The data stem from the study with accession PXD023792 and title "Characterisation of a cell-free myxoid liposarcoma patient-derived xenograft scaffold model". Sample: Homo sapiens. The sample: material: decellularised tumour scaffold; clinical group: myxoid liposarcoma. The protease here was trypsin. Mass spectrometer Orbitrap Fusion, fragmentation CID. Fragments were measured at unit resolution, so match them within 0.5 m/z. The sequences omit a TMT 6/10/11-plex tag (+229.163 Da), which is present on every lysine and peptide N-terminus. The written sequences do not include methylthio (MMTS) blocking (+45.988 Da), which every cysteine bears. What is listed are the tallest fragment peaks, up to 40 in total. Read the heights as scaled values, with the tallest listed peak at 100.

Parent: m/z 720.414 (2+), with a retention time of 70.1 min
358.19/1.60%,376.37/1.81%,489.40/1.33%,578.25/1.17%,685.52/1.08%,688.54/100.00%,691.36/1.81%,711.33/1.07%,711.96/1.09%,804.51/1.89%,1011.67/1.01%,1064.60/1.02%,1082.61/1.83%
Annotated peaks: b5 = 804.51; y1 = 376.37; b4 = 691.36; y2 = 489.40; b3 = 578.25
Best candidate: QACILM(+15.99)IK
How sure: probable
PTMs: oxidation on M6
Backbone bonds with an ion: 5 of 7
Source protein: Myosin-11 (MYH11, P35749)
Protein positions: 745-752
Organism: Homo sapiens
Neutral mass: 1438.813 Da